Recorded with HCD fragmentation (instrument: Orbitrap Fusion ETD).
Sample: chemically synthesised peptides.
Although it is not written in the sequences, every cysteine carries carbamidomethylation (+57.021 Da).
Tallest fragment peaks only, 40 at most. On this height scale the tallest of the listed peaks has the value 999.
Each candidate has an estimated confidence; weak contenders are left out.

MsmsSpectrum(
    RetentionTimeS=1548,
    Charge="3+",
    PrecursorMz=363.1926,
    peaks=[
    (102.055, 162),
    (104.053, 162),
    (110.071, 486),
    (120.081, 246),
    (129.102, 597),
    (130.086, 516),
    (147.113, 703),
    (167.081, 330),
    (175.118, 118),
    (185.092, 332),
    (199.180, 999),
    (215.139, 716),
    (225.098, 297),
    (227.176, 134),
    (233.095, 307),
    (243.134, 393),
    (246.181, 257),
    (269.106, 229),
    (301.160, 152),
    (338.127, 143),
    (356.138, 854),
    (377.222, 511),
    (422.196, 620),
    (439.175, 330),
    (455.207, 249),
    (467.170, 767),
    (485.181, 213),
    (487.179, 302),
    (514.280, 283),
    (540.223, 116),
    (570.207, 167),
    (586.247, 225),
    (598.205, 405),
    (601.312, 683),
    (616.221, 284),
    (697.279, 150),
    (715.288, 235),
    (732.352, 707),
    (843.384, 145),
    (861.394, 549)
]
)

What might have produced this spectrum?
{"IIEMSHMVK": "99%"}

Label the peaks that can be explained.
102.055 → E immonium
104.053 → M immonium
110.071 → H immonium
129.102 → y1-H2O
130.086 → y1-NH3
147.113 → y1
199.180 → a2
215.139 → internal-IE-CO
225.098 → internal-SH
227.176 → b2
243.134 → internal-IE
246.181 → y2
269.106 → internal-HM
301.160 → y5++
338.127 → internal-MSH-H2O
356.138 → internal-MSH
377.222 → y3
422.196 → y7-H2O++
455.207 → internal-SHMV
485.181 → internal-EMSH
487.179 → internal-MSHM
514.280 → y4
601.312 → y5
732.352 → y6
843.384 → y7-H2O
861.394 → y7